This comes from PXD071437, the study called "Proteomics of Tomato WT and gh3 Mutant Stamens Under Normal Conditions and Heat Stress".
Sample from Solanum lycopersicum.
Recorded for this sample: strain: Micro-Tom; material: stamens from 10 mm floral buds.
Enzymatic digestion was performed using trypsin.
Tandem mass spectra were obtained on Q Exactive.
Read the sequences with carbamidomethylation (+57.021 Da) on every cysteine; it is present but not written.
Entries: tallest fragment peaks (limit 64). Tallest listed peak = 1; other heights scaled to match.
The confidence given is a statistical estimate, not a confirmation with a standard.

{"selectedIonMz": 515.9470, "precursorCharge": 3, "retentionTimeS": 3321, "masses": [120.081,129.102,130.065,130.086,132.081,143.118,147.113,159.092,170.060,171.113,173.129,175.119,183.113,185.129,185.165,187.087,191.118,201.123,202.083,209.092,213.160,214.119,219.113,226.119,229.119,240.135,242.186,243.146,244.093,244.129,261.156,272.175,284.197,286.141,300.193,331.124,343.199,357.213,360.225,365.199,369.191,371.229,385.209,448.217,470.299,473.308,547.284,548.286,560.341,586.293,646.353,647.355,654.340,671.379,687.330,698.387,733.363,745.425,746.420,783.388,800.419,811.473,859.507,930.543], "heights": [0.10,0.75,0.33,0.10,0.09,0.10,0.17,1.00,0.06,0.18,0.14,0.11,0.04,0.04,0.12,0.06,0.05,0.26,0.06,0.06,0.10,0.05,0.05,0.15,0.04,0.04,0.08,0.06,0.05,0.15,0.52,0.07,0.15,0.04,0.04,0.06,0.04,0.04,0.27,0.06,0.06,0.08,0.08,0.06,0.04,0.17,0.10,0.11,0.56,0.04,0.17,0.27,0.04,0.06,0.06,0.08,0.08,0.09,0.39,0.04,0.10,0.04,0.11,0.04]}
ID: IKEVSNEWSLVNK
Estimated confidence: 99%
Next best: none close
Molecular formula: C69H112N18O22
Calculated monoisotopic mass: 1544.8199 Da
Precursor mass error: -0.4 ppm
Measured neutral mass: 1544.819 Da
Stretches of unproven order: I1-K2, S5-N6
Annotation: y1+ (147.113), y2+ (261.156), y3+ (360.225), y4+ (473.308), y5+ (560.341), y6+ (746.420), b2+ (242.186), b3+ (371.229), b4+ (470.299), b6+ (671.379), b7+ (800.419), y1-H2O+ (129.102), y1-NH3+ (130.086), y2-H2O+ (243.146), y2-NH3+ (244.129), y3-NH3+ (343.199), y6-NH3++ (365.199), b6-NH3+ (654.340), b7-NH3+ (783.388), internal-SL-CO (173.129), internal-SL-H2O (183.113), internal-LV-CO (185.165), internal-SL (201.123), internal-SN (202.083), internal-LV (213.160), internal-VN (214.119), internal-EV (229.119), internal-NE (244.093), internal-SLV (300.193), internal-SNE (331.124), internal-KEV (357.213), imm W (159.092)
Likely co-fragmented peptide: VALVVVTGDR (2+, m/z 514.81): b2+ (171.113), y1+ (175.119), b3+ (284.197), y4+ (448.217), y5+ (547.284), y6+ (646.353), y7+ (745.425)